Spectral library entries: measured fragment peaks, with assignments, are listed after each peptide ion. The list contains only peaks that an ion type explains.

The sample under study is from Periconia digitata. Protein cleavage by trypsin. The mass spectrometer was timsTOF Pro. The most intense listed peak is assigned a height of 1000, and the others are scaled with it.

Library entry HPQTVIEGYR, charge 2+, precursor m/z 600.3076
[1199.606]=1000 = precursor;
[1062.551]=381 = y9;
[837.439]=195 = y7;
[965.501]=119 = y8;
[736.395]=50 = y6;
[235.115]=36 = b2;
[637.322]=28 = y5;
[1045.526]=21 = y9-NH3;
[524.239]=18 = y4;
[948.485]=17 = y8-NH3;
[345.163]=17 = b3-H2O;
[474.249]=16 = y8-H2O++;
[787.404]=13 = b7-H2O;
[395.202]=11 = y3;
[1007.491]=11 = b9-H2O
Estimated confidence: almost certain, 99%

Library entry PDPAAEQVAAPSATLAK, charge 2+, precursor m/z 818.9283
[1636.841]=1000 = precursor;
[1424.760]=146 = y15;
[829.471]=53 = y9;
[808.382]=42 = b8;
[928.546]=36 = y10;
[950.461]=29 = b10;
[709.311]=28 = b7;
[1056.593]=27 = y11;
[687.405]=26 = y7;
[758.439]=24 = y8;
[879.427]=19 = b9;
[581.248]=16 = b6;
[1256.694]=15 = y13;
[1185.636]=12 = y12
Estimated confidence: almost certain, 99%